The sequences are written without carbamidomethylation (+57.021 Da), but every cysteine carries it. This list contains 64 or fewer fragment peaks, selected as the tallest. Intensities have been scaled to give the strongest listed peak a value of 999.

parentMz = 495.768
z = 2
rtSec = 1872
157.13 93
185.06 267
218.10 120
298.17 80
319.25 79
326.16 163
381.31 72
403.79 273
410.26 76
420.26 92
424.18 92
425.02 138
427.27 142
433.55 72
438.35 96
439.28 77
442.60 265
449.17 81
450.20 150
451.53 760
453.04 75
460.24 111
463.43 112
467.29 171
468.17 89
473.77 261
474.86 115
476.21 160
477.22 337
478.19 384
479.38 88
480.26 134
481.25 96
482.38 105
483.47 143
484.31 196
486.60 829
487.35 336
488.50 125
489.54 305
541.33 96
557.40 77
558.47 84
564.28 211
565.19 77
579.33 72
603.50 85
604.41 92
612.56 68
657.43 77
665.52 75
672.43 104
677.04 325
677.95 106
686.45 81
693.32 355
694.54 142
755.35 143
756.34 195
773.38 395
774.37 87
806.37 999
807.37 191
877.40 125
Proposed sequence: LALENMTKA - 99%
Mods: none | Calculated mass: 989.5216 Da | Share of listed intensity explained: 50% | Bonds covered: 8 of 8 | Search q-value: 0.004 | Observed mass: 989.521 Da
Fragment annotation: 218.10: y2 | 319.25: y3 | 450.20: y4 | 564.28: y5 | 693.32: y6 | 806.37: y7 | 403.79: y7++ | 877.40: y8 | 185.06: b2 | 298.17: b3 | 427.27: b4 | 541.33: b5 | 672.43: b6 | 773.38: b7 | 451.53: b8++ | 410.26: b4-NH3 | 755.35: b7-H2O | 756.34: b7-NH3 | 157.13: a2 | 486.60: parent-H2O++ | 565.19: y5 M+1 | 774.37: b7 M+1 | 807.37: y7 M+1

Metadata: Sample details: run type: standard; material: synthetic tryptic peptide pool. Note that the data were acquired on Orbitrap Fusion ETD with CID fragmentation. Fragment m/z values are accurate only to about 0.5. The peptides are synthetic standards.